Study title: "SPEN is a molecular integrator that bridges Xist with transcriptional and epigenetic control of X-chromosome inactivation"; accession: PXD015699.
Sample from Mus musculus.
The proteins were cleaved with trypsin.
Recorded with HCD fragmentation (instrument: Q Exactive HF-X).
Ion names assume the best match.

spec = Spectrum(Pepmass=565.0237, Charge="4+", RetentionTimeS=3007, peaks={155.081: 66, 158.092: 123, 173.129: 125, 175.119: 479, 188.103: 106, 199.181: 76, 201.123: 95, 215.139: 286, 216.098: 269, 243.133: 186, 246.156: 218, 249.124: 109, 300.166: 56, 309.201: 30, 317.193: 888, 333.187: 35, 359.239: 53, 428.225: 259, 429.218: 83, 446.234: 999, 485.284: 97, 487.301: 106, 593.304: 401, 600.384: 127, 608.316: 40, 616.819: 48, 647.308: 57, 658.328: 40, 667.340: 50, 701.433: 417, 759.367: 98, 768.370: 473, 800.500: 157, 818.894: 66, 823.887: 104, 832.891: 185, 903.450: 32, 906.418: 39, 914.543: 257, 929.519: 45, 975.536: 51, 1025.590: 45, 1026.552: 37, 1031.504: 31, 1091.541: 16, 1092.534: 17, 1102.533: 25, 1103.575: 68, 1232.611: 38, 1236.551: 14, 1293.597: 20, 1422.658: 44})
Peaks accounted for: 175.119 -> y1, 246.156 -> y2, 317.193 -> y3, 446.234 -> y4, 593.304 -> y5, 243.133 -> b2, 975.536 -> b8, 1103.575 -> b9, 616.819 -> b10(2+), 667.340 -> b11(2+), 768.370 -> b13(2+), 832.891 -> b14(2+), 906.418 -> b15(2+), 158.092 -> y1-NH3, 300.166 -> y3-NH3, 428.225 -> y4-H2O, 658.328 -> b11-H2O(2+), 759.367 -> b13-H2O(2+), 823.887 -> b14-H2O(2+), 215.139 -> a2
Candidates:
1. LESVRDKFQETSDEFEAAR (confident, 99%)
Modifications: none; Elemental formula: C96H149N27O36; Precursor error: -0.1 ppm; Intensity explained: 65%; Backbone bonds with an ion: 11 of 18; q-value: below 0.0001; Protein match: Structural maintenance of chromosomes protein 1A (Smc1a, Q9CU62); Residues: 1031-1049; Taxon: Mus musculus; Neutral mass: 2256.066 Da; Order not shown by the fragments: L1-E2, S3-F8, S12-D13